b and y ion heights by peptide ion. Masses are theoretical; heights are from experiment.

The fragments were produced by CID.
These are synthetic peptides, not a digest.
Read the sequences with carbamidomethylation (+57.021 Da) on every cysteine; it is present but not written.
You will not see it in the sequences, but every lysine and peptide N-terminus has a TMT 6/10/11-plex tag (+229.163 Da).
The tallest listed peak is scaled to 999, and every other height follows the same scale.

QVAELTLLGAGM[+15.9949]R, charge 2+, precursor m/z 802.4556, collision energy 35
358.23 10 b1
657.38 10 b4
770.46 999 b5
1097.68 10 b8

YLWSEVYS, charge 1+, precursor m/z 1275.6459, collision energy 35
393.23 70 b1
506.32 190 b2
692.40 230 b3
779.43 170 b4
908.47 879 b5
1007.54 999 b6
1170.60 759 b7

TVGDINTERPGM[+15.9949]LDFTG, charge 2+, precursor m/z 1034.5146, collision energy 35
430.29 83 b2
602.33 999 b4
715.42 83 b5
829.46 83 b6
853.38 83 y8
872.94 833 b14^2
946.47 250 b15^2
997.00 166 b16^2
1009.48 83 y9
1059.55 250 b8
1215.65 250 b9
1466.69 416 y13